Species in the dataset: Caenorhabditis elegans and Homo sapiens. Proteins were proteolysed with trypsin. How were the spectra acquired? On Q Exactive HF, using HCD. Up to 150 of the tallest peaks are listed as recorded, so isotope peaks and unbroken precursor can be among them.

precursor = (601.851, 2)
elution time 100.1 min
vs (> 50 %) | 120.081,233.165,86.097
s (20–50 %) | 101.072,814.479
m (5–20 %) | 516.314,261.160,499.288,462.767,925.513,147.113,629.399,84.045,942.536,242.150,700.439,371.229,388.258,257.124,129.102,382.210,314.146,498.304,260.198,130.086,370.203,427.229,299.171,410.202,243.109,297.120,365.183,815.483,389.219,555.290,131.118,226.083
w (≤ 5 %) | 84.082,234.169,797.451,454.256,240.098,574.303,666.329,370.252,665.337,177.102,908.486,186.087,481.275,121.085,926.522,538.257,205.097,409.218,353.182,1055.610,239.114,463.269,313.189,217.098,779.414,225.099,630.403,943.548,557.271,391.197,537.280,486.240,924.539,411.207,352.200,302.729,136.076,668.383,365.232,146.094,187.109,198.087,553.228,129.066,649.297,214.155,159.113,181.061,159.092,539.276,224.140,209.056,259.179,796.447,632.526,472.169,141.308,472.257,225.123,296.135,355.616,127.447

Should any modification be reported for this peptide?
No modification to report.

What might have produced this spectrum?
FLQNAIQQLK, very high

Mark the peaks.
84.05 immonium Q-NH3, 84.08 immonium K-NH3, 86.10 immonium L/I, 101.07 immonium Q, 120.08 immonium F, 121.09 immonium F M+1, 129.10 y1-H2O, 130.09 y1-NH3, 147.11 y1, 186.09 int(NA), 214.16 int(LQ-CO), 233.17 a2, 234.17 a2 M+1, 242.15 int(LQ), 243.11 int(QN), 257.12 int(QQ), 260.20 y2, 261.16 b2, 299.17 int(NAI), 313.19 int(AIQ), 314.15 int(QNA), 371.23 y3-NH3, 388.26 y3, 389.22 b3, 427.23 int(LQNA), 486.24 b4-NH3, 498.30 y4-H2O, 499.29 y4-NH3, 516.31 y4, 557.27 b5-NH3, 574.30 b5, 629.40 y5, 630.40 y5 M+1, 700.44 y6, 797.45 y7-NH3, 814.48 y7, 815.48 y7 M+1, 925.51 y8-NH3, 926.52 y8-NH3 M+1, 942.54 y8, 1055.61 y9

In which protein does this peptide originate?
ATP synthase F(0) complex subunit B1, mitochondrial (asb-1, Q20053, Caenorhabditis elegans), residues 288 to 297.

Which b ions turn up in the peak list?
b2, b3 and b5.